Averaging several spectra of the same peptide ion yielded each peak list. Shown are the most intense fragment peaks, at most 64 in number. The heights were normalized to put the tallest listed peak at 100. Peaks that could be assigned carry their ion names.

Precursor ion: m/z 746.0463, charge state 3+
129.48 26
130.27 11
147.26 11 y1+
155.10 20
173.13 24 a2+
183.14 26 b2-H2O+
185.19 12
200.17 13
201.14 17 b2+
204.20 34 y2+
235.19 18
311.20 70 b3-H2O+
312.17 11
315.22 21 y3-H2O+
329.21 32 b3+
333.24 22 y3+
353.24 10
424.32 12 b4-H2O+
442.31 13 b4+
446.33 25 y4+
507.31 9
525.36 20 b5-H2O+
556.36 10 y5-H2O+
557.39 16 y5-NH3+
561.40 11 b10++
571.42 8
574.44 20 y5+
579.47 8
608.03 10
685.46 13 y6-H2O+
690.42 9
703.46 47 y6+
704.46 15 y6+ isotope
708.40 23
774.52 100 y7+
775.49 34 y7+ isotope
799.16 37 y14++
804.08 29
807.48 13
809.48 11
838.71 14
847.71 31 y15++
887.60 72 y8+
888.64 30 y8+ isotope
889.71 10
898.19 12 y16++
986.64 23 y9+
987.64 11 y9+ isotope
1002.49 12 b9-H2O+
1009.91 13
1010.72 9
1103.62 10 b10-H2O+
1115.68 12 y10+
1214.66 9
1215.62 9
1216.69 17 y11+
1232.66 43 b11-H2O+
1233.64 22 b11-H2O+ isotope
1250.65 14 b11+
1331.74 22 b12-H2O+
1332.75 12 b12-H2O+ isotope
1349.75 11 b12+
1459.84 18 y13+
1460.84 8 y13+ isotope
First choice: EAQLTPHGWTEVLAEQLEGK
Chance of being right: 0.99
Mods: none; Elemental formula: C99H154N26O33; Monoisotopic mass: 2235.1172 Da; Bonds covered: 17 of 19; Residues whose order the peaks leave open: E1-A2, G8-W9

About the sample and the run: Species: Zea mays. The spectra were recorded with HCD fragmentation. Fragments were measured at unit resolution, so match them within 0.5 m/z.